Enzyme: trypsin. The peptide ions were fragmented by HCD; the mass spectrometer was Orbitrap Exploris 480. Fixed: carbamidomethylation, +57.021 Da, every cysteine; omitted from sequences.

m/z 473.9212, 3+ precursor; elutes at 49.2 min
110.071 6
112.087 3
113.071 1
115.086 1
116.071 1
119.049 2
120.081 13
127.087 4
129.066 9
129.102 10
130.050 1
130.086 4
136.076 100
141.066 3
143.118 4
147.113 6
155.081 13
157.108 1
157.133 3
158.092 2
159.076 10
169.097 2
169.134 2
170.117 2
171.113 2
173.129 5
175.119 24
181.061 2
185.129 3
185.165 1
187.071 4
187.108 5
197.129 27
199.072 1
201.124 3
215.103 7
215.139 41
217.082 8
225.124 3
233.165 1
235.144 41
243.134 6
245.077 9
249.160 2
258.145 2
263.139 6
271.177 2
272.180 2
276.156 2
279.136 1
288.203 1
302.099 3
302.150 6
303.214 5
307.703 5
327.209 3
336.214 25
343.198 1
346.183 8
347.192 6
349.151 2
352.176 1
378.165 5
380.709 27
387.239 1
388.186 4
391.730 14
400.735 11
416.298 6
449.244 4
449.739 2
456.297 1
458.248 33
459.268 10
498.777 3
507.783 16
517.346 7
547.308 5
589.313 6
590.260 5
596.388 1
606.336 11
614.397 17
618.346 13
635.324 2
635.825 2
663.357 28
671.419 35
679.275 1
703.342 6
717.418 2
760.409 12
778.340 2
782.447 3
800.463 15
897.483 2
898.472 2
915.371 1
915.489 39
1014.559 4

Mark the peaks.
{"175.119": "y1 +R", "303.214": "y2 +K", "416.298": "y3 +L", "517.346": "y4 +T", "614.397": "y5 +P", "307.703": "y5++", "671.419": "y6 +G", "336.214": "y6++", "800.463": "y7 +E", "400.735": "y7++", "915.489": "y8 +D", "458.248": "y8++", "1014.559": "y9 +V", "507.783": "y9++", "589.313": "y10++ +Y", "243.134": "b2 +EI", "157.108": "y1-H2O", "158.092": "y1-NH3", "596.388": "y5-H2O", "327.209": "y6-H2O++", "782.447": "y7-H2O", "391.730": "y7-H2O++", "897.483": "y8-H2O", "449.244": "y8-H2O++", "449.739": "y8-NH3++", "498.777": "y9-H2O++", "225.124": "b2-H2O", "388.186": "b3-H2O", "215.139": "a2", "127.087": "internal-GP-CO", "155.081": "internal-GP", "187.108": "internal-VD-CO", "215.103": "internal-VD", "217.082": "internal-DE-CO", "235.144": "internal-YV-CO", "245.077": "internal-DE", "263.139": "internal-YV", "302.099": "internal-DEG", "378.165": "internal-YVD", "112.087": "immonium R-NH3", "136.076": "immonium Y"}

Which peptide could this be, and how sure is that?
EIYVDEGPTLKR
Certainty: 0.99
Probable co-eluting peptide: DAPGFIGNR [z=2] - b2 187.071, y3 346.183, y4 459.268, y5 606.336, y6 663.357, y7 760.409